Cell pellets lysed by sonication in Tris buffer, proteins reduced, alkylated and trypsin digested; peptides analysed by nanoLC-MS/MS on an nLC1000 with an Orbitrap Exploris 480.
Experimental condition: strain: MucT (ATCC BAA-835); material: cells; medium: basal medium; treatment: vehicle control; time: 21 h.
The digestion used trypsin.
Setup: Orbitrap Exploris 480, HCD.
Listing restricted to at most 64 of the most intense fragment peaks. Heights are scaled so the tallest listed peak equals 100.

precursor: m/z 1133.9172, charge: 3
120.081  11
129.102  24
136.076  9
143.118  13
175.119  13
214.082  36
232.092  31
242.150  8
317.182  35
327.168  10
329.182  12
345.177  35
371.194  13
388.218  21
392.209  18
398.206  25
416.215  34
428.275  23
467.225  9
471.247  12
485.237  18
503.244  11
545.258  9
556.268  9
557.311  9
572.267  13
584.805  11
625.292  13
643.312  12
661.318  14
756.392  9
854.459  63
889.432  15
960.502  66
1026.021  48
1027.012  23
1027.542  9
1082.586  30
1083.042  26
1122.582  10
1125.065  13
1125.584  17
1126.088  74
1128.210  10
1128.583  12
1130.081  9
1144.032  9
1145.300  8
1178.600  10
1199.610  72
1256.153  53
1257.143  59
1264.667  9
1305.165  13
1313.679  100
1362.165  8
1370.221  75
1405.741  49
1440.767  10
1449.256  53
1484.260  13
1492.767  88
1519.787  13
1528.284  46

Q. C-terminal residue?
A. Arginine, R.

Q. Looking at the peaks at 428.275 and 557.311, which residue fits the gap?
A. The peaks are 129.036 apart, matching glutamate (E) with residue mass 129.043.

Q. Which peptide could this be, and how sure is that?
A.
1) SSGLASSALDLFSLMPDQLANLNLGTPEEPRR (confidence 99%)

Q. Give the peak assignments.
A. 175.119 (y1), 428.275 (y3), 557.311 (y4), 392.209 (y6 2+), 471.247 (y8 2+), 584.805 (y10 2+), 854.459 (y15 2+), 960.502 (y17 2+), 1026.021 (y18 2+), 1126.088 (y20 2+), 1199.610 (y21 2+), 1256.153 (y22 2+), 1313.679 (y23 2+), 1370.221 (y24 2+), 1405.741 (y25 2+), 1449.256 (y26 2+), 1492.767 (y27 2+), 1528.284 (y28 2+), 232.092 (b3), 345.177 (b4), 416.215 (b5), 503.244 (b6), 661.318 (b8), 889.432 (b10), 1264.667 (y11-NH3), 1305.165 (y23-NH3 2+), 1484.260 (y27-NH3 2+), 1519.787 (y28-NH3 2+), 214.082 (b3-H2O), 327.168 (b4-H2O), 398.206 (b5-H2O), 485.237 (b6-H2O), 572.267 (b7-H2O), 643.312 (b8-H2O), 756.392 (b9-H2O), 317.182 (a4), 388.218 (a5), 242.150 (int(QL)), 329.182 (int(SGLA)), 120.081 (F immonium)

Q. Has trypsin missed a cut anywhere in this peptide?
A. 1, located after R31.

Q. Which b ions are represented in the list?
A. b3, b4, b5, b6, b8 and b10.